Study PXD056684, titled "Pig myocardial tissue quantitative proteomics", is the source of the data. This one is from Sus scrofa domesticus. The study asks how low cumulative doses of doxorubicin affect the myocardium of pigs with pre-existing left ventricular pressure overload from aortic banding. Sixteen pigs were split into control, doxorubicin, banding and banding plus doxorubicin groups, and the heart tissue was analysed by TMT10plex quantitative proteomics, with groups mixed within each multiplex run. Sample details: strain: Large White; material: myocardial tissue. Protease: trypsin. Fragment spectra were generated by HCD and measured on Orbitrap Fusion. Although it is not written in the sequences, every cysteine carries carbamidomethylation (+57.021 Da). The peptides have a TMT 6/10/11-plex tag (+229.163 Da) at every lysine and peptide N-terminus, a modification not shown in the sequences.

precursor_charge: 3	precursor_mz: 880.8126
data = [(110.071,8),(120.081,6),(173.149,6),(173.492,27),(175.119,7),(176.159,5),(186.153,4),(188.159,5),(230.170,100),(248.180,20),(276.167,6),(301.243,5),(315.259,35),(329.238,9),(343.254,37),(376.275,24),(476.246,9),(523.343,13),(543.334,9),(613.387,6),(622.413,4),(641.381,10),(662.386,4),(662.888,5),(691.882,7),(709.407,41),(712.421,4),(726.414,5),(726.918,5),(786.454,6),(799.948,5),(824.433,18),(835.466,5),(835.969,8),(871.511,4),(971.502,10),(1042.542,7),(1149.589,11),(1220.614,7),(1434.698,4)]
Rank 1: IPEGKPENQFAFN[Deamidated]GEFK (99%)
Modified residues: deamidation on N13
Molecular formula: C114[13C]12H189N24[15N]3O34
Calculated mass: 2639.4204 Da
Error: -1.7 ppm
Share of listed intensity explained: 68%
Backbone bonds with an ion: 9 of 16
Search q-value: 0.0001
Precursor neutral mass: 2639.416 Da
Order not fixed by the main ion series: P2-N8, G14-E15
What each peak is:
* 120.08 = immonium F
* 230.17 = cleaved tag
* 315.26 = a1
* 343.25 = b1
* 376.28 = y1
* 523.34 = y2
* 641.38 = PEGK internal
* 662.39 = b8++
* 662.89 = b8++ 13C
* 709.41 = y4
* 726.41 = b9++
* 726.92 = b9++ 13C
* 799.95 = b10++
* 824.43 = y5
* 835.47 = b11++
* 835.97 = b11++ 13C
* 971.50 = y6
* 1042.54 = y7
* 1149.59 = y16++